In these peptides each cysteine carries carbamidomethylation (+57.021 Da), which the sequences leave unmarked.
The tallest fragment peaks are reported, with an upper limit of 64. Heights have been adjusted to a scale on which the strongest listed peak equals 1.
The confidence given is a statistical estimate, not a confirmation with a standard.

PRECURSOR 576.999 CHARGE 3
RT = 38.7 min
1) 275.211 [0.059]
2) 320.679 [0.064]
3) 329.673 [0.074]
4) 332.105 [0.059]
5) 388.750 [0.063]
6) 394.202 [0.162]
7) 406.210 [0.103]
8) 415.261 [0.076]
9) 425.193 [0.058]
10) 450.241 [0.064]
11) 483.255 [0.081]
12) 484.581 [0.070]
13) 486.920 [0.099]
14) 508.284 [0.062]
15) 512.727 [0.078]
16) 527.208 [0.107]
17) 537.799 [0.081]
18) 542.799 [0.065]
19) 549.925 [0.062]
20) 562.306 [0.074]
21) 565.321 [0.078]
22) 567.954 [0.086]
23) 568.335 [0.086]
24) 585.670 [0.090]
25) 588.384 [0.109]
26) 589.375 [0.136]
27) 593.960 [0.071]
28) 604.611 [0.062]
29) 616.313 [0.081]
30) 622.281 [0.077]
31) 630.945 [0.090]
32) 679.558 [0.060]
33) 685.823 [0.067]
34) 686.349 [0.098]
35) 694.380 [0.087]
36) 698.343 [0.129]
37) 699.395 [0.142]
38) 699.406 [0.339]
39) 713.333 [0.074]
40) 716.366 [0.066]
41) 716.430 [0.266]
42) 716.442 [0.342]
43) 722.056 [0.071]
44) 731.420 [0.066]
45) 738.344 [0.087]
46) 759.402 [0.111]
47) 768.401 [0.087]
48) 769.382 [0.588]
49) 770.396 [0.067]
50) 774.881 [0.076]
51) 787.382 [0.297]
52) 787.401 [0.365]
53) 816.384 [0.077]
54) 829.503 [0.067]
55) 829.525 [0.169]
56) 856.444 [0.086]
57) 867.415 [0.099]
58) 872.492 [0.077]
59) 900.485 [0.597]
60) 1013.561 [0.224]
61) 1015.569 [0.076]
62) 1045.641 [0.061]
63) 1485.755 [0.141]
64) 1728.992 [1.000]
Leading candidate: ATERDITLIQELAKK [90%]
Mods: none
Formula: C75H133N21O25
Share of listed intensity explained: 48%
Backbone bonds with an ion: 5 of 14
From protein: GNAT family N-acetyltransferase (D1632_15825, A0A3M7L9Y2)
Measured neutral mass: 1727.975 Da
Residues whose order the peaks leave open: A1-I6, Q10-A13
Ions assigned:
1) 275.211 [0.059] "y2"
2) 320.679 [0.064] "?"
3) 329.673 [0.074] "?"
4) 332.105 [0.059] "?"
5) 388.750 [0.063] "?"
6) 394.202 [0.162] "b7^2+"
7) 406.210 [0.103] "?"
8) 415.261 [0.076] "y7^2+"
9) 425.193 [0.058] "?"
10) 450.241 [0.064] "?"
11) 483.255 [0.081] "?"
12) 484.581 [0.070] "?"
13) 486.920 [0.099] "?"
14) 508.284 [0.062] "?"
15) 512.727 [0.078] "?"
16) 527.208 [0.107] "?"
17) 537.799 [0.081] "?"
18) 542.799 [0.065] "?"
19) 549.925 [0.062] "?"
20) 562.306 [0.074] "b10-18^2+"
21) 565.321 [0.078] "?"
22) 567.954 [0.086] "?"
23) 568.335 [0.086] "?"
24) 585.670 [0.090] "?"
25) 588.384 [0.109] "?"
26) 589.375 [0.136] "?"
27) 593.960 [0.071] "?"
28) 604.611 [0.062] "?"
29) 616.313 [0.081] "?"
30) 622.281 [0.077] "?"
31) 630.945 [0.090] "?"
32) 679.558 [0.060] "?"
33) 685.823 [0.067] "?"
34) 686.349 [0.098] "b6"
35) 694.380 [0.087] "?"
36) 698.343 [0.129] "?"
37) 699.395 [0.142] "?"
38) 699.406 [0.339] "y6-17"
39) 713.333 [0.074] "?"
40) 716.366 [0.066] "?"
41) 716.430 [0.266] "y6"
42) 716.442 [0.342] "?"
43) 722.056 [0.071] "?"
44) 731.420 [0.066] "?"
45) 738.344 [0.087] "?"
46) 759.402 [0.111] "a7"
47) 768.401 [0.087] "?"
48) 769.382 [0.588] "b7-18"
49) 770.396 [0.067] "?"
50) 774.881 [0.076] "?"
51) 787.382 [0.297] "?"
52) 787.401 [0.365] "b7"
53) 816.384 [0.077] "?"
54) 829.503 [0.067] "?"
55) 829.525 [0.169] "y7"
56) 856.444 [0.086] "?"
57) 867.415 [0.099] "?"
58) 872.492 [0.077] "a8"
59) 900.485 [0.597] "b8"
60) 1013.561 [0.224] "b9"
61) 1015.569 [0.076] "?"
62) 1045.641 [0.061] "?"
63) 1485.755 [0.141] "?"
64) 1728.992 [1.000] "prec"

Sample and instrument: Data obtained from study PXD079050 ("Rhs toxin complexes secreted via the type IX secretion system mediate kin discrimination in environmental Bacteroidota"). The sample comes from Chryseobacterium nematophagum. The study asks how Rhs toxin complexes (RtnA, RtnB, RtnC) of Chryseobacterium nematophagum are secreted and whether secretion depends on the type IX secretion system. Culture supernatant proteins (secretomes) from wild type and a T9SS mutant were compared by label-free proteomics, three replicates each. Conditions of this sample: material: culture supernatant (secreted proteins); time: overnight culture; extract: TCA precipitation. Enzyme used for proteolysis: trypsin. What were the spectra measured on? timsTOF HT.